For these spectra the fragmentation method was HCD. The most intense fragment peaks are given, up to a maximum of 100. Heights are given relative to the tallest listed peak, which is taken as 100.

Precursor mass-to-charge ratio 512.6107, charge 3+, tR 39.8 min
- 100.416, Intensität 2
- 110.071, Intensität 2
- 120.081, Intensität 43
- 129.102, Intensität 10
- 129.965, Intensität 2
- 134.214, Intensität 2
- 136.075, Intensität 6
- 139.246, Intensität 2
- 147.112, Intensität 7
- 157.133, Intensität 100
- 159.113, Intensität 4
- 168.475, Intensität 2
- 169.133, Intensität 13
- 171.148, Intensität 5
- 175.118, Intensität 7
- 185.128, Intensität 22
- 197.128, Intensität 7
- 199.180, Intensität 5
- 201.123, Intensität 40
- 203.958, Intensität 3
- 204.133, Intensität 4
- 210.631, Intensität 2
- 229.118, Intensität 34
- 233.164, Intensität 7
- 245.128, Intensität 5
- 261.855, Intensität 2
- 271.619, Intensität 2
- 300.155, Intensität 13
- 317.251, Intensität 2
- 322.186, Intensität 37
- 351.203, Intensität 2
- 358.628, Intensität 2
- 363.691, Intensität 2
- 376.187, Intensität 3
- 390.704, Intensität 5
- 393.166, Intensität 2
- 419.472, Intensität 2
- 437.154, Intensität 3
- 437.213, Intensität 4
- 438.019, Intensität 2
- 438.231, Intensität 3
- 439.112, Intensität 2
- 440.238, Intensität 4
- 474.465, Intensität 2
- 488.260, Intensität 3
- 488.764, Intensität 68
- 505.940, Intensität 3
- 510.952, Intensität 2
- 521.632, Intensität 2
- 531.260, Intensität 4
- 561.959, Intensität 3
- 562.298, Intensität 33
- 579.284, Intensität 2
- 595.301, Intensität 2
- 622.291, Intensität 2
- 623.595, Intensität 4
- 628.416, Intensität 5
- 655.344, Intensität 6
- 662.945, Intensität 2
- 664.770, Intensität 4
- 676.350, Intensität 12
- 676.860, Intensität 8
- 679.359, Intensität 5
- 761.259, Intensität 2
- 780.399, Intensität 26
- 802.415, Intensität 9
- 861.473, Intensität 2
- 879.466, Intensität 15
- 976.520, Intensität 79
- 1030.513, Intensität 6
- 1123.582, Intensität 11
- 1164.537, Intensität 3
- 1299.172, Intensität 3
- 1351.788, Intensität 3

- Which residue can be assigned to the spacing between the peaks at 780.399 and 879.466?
  Spacing 99.067 -> valine (V), residue mass 99.068.

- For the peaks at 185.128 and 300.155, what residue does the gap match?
  Measured gap 115.027 versus residue mass 115.027: a match to aspartate (D).

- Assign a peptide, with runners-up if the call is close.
  AIDIFPVTNKDFR
Est. probability: 99%
Alternative assignments: n/a

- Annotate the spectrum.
  120.081 is F immonium, 157.133 is a2, 169.133 is int PV-CO, 175.118 is y1, 185.128 is b2, 197.128 is int PV, 201.123 is int VT, 229.118 is int ID, 245.128 is int FP, 300.155 is b3, 322.186 is y2, 376.187 is int DIF, 390.704 is y6(2+), 437.213 is y3, 440.238 is y7(2+), 488.764 is y8(2+), 562.298 is y9(2+), 655.344 is int PVTNKD, 676.350 is y11(2+), 780.399 is y6, 879.466 is y7, 976.520 is y8, 1123.582 is y9

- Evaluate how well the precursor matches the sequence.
  Using the theoretical m/z of 512.6121, one obtains an error of -2.7 ppm.

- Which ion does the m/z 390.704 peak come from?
  m/z 390.704, ion y6(2+), the last 6 residues (TNKDFR), charge 2+.